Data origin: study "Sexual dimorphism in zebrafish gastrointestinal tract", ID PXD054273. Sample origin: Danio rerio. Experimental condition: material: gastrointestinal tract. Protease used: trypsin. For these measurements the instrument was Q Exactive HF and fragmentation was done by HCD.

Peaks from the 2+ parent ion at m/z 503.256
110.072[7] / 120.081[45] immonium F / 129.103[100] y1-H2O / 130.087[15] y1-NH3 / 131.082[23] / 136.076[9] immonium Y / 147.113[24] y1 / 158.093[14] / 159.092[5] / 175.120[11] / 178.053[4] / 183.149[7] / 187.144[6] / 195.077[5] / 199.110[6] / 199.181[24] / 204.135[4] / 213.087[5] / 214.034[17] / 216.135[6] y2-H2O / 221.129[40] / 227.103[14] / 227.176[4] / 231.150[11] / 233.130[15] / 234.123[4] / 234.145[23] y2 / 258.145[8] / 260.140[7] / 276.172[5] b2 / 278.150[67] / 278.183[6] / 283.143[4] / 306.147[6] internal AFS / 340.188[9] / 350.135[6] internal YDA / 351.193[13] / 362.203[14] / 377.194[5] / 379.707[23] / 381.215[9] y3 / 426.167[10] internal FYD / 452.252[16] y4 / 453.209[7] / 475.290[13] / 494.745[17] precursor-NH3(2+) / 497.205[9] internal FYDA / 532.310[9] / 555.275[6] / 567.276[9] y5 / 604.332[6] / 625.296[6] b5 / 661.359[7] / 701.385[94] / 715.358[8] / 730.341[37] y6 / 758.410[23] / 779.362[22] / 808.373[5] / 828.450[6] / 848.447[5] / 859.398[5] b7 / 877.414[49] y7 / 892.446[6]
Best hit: KFYDAFSK
Probability correct: 0.99
PTMs: none
Chemical formula: C49H68N10O13
Explained intensity: 40%
Backbone bonds with an ion: 7 of 7
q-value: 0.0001
Source protein: Heat shock protein HSP 90-beta (hsp90ab1, O57521)
Protein positions: 427-434
Taxon: Danio rerio
Residues the ladder does not order: none